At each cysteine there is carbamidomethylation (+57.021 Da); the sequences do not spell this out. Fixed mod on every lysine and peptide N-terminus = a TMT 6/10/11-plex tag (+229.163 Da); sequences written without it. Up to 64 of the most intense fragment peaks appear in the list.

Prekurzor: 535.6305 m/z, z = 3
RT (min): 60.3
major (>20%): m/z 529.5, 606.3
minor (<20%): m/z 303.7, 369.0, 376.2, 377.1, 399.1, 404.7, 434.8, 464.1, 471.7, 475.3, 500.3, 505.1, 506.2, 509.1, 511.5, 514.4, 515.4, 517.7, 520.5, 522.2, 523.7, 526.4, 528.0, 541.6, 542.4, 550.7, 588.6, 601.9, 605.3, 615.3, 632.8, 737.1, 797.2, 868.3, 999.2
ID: QYLYAMTEK
P(correct): 99%
Alternatives: none in contention
Modifications: only the fixed ones
Theoretical neutral mass: 1603.8686 Da
Error: +0.7 ppm
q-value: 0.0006
Observed mass: 1603.870 Da
Stretches of unproven order: Q1-A5
Ions assigned:
y1	376.2
y2	505.1
y3²⁺	303.7
y4²⁺	369.0
b5	868.3
b5²⁺	434.8
b6²⁺	500.3
b7²⁺	550.7
b7-H2O²⁺	541.6
y3 or a3	606.3
parent-H2O³⁺	529.5
y1 M+1	377.1
y2 M+1	506.2

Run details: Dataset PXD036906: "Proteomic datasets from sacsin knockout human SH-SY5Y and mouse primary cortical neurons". Source organism: Mus musculus. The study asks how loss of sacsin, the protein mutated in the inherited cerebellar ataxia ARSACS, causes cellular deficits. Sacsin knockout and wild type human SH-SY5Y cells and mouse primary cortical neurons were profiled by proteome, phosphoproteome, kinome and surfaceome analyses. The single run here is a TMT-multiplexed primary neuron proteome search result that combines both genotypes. Digestion was done with trypsin. The data were collected using CID fragmentation. The fragment scans are low resolution (about ±0.5 m/z).